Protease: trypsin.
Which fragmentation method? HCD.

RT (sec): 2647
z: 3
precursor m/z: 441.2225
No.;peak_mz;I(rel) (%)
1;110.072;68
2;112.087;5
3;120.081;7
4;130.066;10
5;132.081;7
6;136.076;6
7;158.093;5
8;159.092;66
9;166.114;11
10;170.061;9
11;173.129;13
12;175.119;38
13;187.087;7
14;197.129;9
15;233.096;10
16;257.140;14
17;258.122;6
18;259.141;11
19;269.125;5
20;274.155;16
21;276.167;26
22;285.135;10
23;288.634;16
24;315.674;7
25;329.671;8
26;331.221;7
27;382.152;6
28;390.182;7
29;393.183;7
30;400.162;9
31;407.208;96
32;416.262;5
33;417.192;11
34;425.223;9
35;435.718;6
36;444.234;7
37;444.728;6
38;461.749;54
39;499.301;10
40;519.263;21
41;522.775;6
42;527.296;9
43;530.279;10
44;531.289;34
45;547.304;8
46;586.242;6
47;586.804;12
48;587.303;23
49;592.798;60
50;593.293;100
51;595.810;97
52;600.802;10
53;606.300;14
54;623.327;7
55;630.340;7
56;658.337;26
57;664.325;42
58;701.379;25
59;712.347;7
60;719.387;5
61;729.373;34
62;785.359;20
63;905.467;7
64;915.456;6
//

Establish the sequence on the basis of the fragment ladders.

Precursor at m/z 441.2225 and 3+, hence neutral mass 1320.646 Da.

y series | from C-terminus | start H2O + H+ (19.018):
y1 175.119: +156.101 = R
y2 276.167: +101.048 = T
y3 407.208: +131.041 = M
y4 593.293: +186.085 = W
y5 664.325: +71.032 = A
y7 905.467: +241.142 = a gap, perhaps L/I + Q
How far from the last y ion to MH+? 416.19 = a gap (residues unknown)

b series, read from the N-terminus, starting from a proton (1.007):
b 417.192: +416.185 = a gap (residues unknown)
b 530.279: +113.087 = L/I
b 658.337: +128.058 = Q
b 729.373: +71.036 = A
b 915.456: +186.083 = W
Beyond the last b ion, up to the whole peptide (MH+, less water): 388.19 = a gap (residues unknown)

Putting the steps together: [416.185]LQAWMTR. This is not a full sequence. Mass does not tell L from I, so L stands for either.

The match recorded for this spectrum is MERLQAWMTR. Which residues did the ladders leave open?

416.185: MER, 416.184 by calculation
Its calculated mass is 1320.643 Da, and the precursor gives 1320.646.

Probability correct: 99%
Fragment assignments: 112.087 -> immonium R-NH3 | 158.093 -> y(1)-NH3 | 159.092 -> immonium W | 175.119 -> y(1) | 233.096 -> a(2) | 258.122 -> internal AW | 259.141 -> y(2)-NH3 | 276.167 -> y(2) | 288.634 -> y(4)-NH3²⁺ | 329.671 -> b(5)²⁺ | 390.182 -> y(3)-NH3 | 400.162 -> b(3)-NH3 | 407.208 -> y(3) | 417.192 -> b(3) | 444.234 -> y(7)-H2O²⁺ | 444.728 -> y(7)-NH3²⁺ | 522.775 -> y(8)-NH3²⁺ | 527.296 -> internal ERLQ | 530.279 -> b(4) | 531.289 -> y(8)²⁺ | 586.804 -> y(9)-H2O²⁺ | 587.303 -> y(9)-NH3²⁺ | 593.293 -> y(4) | 595.810 -> y(9)²⁺ | 630.340 -> a(5) | 658.337 -> b(5) | 664.325 -> y(5) | 701.379 -> a(6) | 712.347 -> b(6)-NH3 | 729.373 -> b(6) | 905.467 -> y(7) | 915.456 -> b(7)